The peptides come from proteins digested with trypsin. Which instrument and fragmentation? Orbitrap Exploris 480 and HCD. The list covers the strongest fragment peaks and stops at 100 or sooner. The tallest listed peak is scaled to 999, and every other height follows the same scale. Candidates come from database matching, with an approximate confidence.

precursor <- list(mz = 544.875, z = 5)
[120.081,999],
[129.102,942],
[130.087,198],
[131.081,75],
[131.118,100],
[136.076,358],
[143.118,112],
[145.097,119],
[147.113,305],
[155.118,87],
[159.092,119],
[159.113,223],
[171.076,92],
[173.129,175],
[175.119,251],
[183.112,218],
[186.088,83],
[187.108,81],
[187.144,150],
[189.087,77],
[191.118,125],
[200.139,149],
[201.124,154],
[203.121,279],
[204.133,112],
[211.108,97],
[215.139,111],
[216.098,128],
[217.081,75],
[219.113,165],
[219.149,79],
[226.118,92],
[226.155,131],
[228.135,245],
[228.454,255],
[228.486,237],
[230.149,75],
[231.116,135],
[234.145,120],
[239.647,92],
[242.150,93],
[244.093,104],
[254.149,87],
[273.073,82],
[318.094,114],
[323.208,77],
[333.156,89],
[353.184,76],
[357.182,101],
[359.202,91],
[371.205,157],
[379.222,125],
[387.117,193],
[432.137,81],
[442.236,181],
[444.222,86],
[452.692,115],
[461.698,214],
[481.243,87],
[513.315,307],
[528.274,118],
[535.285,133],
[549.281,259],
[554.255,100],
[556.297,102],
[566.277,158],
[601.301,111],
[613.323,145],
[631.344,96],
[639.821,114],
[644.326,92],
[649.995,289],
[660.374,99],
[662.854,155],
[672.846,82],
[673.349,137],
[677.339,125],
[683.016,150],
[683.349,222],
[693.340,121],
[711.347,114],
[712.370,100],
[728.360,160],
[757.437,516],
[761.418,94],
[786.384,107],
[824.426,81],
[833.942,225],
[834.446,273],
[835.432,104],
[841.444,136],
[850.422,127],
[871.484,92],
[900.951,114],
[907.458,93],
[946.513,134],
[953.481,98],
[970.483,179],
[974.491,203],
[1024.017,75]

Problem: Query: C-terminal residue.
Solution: Lysine, i.e. K.

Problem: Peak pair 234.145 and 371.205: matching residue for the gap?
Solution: The gap comes to 137.060. The residue that fits is histidine (H), residue mass 137.059.

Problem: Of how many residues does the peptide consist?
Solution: It contains 23 residues.

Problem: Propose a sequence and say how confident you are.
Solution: LNESVMVFTKDQTEKEIDEIHSK (prob. 99%)

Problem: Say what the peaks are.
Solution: Imm-F 120.081 | y1-H2O 129.102 | y1 147.113 | y16+++ 649.995 | b2 228.135 | y17+++ M+1 683.349 | y16++ 974.491 | y1-NH3 130.087 | y8 970.483 | y6 728.360 | y3 371.205 | y17+++ 683.016 | a2 200.139 | y5 613.323 | y7 841.444 | y14++ 850.422 | y2 234.145 | y15++ 900.951 | y13++ 786.384 | b3 357.182 | b2-NH3 211.108 | p+++ 907.458 | y7-NH3 824.426 | y17++ 1024.017

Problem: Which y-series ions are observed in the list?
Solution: y1, y2, y3, y5, y6, y7, y8, y13, y14, y15, y16 and y17.

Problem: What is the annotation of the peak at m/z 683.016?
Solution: The peak at m/z 683.016 comes from y17+++, that is, the last 17 residues (VFTKDQTEKEIDEIHSK), charge 3+.

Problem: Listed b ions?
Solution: b2 and b3.